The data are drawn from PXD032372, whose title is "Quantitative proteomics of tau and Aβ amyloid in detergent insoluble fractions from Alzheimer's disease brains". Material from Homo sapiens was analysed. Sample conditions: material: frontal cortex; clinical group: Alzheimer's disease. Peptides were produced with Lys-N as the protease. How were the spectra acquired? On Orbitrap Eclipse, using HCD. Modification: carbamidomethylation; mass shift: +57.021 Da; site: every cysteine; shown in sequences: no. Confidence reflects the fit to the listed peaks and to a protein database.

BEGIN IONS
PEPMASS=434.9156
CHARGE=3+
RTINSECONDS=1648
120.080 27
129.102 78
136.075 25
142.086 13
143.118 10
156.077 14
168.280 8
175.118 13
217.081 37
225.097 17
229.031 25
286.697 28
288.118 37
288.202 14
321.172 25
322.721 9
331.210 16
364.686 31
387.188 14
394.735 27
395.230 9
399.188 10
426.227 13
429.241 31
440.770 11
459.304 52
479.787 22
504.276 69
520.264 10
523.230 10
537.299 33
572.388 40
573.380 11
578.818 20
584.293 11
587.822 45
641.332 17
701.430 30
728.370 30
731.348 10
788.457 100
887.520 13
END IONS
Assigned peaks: 331.210 [y3], 459.304 [y4], 572.388 [y5], 286.697 [y5^2], 701.430 [y6], 788.457 [y7], 394.735 [y7^2], 887.520 [y8], 479.787 [y9^2], 537.299 [y10^2], 587.822 [y11^2], 731.348 [b7], 578.818 [y11-H2O^2], 399.188 [b4-NH3], 429.241 [precursor-NH3^3], 217.081 [internal TN[+0.9840]], 288.118 [internal TN[+0.9840]A], 387.188 [internal TN[+0.9840]AV]
Matches: {"KTN[+0.9840]AVSEIKRVG": 0.98}
Mods: deamidation on N3
Calculated monoisotopic mass: 1301.7303 Da
Precursor error: -4.1 ppm
Explained intensity: 53%
Protein's organism: Homo sapiens
Order not shown by the fragments: R10-G12